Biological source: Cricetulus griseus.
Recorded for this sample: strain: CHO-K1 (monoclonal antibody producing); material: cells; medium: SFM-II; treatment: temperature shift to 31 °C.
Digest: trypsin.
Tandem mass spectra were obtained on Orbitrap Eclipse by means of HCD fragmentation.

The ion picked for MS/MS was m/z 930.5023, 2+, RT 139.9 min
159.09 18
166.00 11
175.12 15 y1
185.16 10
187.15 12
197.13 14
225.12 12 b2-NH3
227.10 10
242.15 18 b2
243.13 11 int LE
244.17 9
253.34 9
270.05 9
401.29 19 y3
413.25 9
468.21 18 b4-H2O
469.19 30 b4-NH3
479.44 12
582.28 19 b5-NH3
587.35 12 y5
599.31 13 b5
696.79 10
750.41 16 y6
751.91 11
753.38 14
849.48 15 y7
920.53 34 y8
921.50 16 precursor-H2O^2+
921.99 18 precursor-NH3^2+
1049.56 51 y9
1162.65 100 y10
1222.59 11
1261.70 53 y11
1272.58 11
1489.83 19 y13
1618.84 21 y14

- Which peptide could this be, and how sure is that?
  QLEDLVIEAVYADILR 0.99

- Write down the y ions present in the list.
  y1, y3, y5, y6, y7, y8, y9, y10, y11, y13 and y14.

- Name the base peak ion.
  m/z 1162.65 is assigned as y10, that is, the last 10 residues (IEAVYADILR), charge 1+.

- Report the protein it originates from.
  COP9 signalosome complex subunit 7a (Cops7a, G3GUN6), residues 127 to 142.